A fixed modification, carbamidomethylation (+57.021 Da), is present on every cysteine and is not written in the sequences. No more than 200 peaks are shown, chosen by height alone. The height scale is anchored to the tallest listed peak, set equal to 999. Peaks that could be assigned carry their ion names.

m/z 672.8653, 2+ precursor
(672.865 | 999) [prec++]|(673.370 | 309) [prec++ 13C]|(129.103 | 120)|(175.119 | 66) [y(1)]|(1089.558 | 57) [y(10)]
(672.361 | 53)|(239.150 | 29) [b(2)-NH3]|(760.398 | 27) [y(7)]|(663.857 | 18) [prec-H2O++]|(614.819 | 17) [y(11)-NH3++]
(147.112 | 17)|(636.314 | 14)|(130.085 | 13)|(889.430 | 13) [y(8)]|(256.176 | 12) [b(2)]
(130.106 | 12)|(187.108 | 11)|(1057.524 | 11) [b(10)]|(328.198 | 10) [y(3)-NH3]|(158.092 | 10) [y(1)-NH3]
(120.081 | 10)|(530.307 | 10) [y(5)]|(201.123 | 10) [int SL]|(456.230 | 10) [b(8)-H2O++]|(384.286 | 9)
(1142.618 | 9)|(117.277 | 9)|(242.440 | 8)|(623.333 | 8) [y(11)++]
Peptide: VRSLETENAGLR
Match confidence: confident, 99%
Next best: none found
PTMs: none; Chemical formula: C55H97N19O20; Error: +0.2 ppm; Explained intensity: 85%; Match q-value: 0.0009; Source protein: Prelamin-A/C (LMNA, P02545); Species: Homo sapiens

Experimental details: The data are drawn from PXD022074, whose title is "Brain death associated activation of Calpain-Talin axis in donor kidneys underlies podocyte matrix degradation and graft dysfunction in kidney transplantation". The sample was taken from Homo sapiens. Biopsies homogenised in RIPA with inhibitors; pools of five per outcome separated by SDS-PAGE, lanes cut into horizontal slices, in-gel reduction, alkylation and trypsin digestion; nano-UHPLC-MS/MS on Q Exactive HF, label-free. Recorded for this sample: run type: fraction series; material: kidney cortex biopsy, pooled; fraction: gel slice 11. Protease used: trypsin. The instrument used was Q Exactive HF.